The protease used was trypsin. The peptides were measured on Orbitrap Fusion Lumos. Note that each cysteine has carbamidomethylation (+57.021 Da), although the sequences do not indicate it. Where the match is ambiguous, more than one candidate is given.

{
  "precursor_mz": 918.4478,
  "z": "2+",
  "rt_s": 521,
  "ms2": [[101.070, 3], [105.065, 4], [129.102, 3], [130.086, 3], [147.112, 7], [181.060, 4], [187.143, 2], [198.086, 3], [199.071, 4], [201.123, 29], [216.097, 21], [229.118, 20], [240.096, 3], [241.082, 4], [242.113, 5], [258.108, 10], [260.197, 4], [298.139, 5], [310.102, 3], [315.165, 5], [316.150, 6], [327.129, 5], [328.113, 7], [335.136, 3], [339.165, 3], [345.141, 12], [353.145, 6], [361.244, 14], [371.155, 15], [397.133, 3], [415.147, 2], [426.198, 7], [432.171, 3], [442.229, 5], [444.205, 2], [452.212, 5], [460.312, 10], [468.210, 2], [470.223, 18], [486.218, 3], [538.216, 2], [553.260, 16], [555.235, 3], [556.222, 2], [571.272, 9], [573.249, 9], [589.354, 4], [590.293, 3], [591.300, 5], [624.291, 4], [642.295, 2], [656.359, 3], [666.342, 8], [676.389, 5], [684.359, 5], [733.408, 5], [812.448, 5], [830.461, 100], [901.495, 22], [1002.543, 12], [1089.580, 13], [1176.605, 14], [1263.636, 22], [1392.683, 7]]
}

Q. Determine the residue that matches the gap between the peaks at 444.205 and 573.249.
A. Spacing 129.044 -> glutamate (E), residue mass 129.043.

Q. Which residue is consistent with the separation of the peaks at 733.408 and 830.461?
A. Gap of 97.053 observed, consistent with residue mass 97.053 for proline (P).

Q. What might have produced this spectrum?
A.
1. DLSQESSSTAPGSEVTIK 0.99

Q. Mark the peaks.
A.
- y1+, 147.112
- y2+, 260.197
- y3+, 361.244
- y4+, 460.312
- y5+, 589.354
- y6+, 676.389
- y7+, 733.408
- y8+, 830.461
- y9+, 901.495
- y10+, 1002.543
- y11+, 1089.580
- y12+, 1176.605
- y13+, 1263.636
- y14+, 1392.683
- b2+, 229.118
- b3+, 316.150
- b4+, 444.205
- b5+, 573.249
- y1-H2O+, 129.102
- y1-NH3+, 130.086
- y8-H2O+, 812.448
- b3-H2O+, 298.139
- b4-H2O+, 426.198
- b5-H2O+, 555.235
- b5-NH3+, 556.222
- a2+, 201.123
- int SQ-H2O, 198.086
- int SQ, 216.097
- int QE-H2O, 240.096
- int PGS, 242.113
- int QE, 258.108
- int SQE-H2O, 327.129
- int SQE, 345.141
- int PGSE, 371.155
- int SQES, 432.171
- int PGSEV, 470.223
- int PGSEVT, 571.272
- Imm-Q, 101.070

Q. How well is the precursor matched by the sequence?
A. The error is +0.8 ppm, given a calculated m/z of 918.4471.

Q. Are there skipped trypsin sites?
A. Zero missed sites.